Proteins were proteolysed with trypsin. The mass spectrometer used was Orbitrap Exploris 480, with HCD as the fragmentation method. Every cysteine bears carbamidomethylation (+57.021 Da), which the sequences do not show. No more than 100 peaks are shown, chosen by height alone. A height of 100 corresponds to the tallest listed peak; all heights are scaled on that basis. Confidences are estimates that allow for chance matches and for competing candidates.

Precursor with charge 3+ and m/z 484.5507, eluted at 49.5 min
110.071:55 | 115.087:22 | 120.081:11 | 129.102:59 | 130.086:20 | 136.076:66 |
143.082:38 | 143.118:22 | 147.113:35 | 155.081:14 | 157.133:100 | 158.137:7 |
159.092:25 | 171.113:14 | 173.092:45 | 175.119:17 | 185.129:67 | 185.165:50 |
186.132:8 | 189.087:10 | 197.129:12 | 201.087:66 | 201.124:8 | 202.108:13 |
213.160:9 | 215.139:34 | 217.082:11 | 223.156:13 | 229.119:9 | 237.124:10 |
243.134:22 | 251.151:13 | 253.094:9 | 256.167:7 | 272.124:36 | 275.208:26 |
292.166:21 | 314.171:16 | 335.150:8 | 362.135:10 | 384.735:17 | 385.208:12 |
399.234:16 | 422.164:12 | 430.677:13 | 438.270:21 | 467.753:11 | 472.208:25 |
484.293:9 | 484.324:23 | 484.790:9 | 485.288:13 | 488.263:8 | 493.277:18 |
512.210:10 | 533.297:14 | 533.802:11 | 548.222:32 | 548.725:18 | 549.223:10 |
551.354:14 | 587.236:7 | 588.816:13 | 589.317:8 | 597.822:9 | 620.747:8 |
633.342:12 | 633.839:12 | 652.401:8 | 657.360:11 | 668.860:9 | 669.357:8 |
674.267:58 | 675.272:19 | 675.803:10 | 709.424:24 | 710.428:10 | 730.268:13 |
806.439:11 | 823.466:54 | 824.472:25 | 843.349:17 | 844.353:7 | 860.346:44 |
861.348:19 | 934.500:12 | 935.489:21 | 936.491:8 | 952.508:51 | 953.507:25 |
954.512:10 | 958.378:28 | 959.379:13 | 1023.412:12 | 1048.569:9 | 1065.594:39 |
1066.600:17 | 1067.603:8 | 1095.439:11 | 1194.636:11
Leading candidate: VIDTYWSDHCR, 99%
PTMs: only the fixed ones; Molecular formula: C63H90N18O20S; Measured neutral mass: 1450.630 Da; Order taken from the database: V1-I2, D3-T4
Identified fragments: 175.119 is y1 | 335.150 is y2 | 472.208 is y3 | 587.236 is y4 | 674.267 is y5 | 860.346 is y6 | 430.677 is y6++ | 1023.412 is y7 | 512.210 is y7++ | 213.160 is b2 | 422.164 is y6-NH3++ | 185.165 is a2 | 110.071 is imm(H) | 136.076 is imm(Y) | 159.092 is imm(W) | 675.272 is y5 isotope | 861.348 is y6 isotope
Further peaks fit a co-eluting peptide: LAAELENGTLYKK [z=3] - 147.113 is y1 | 185.129 is b2 | 256.167 is b3 | 275.208 is y2 | 385.208 is b4 | 438.270 is y3 | 551.354 is y4 | 652.401 is y5 | 709.424 is y6 | 823.466 is y7 | 952.508 is y8 | 1065.594 is y9 | 1194.636 is y10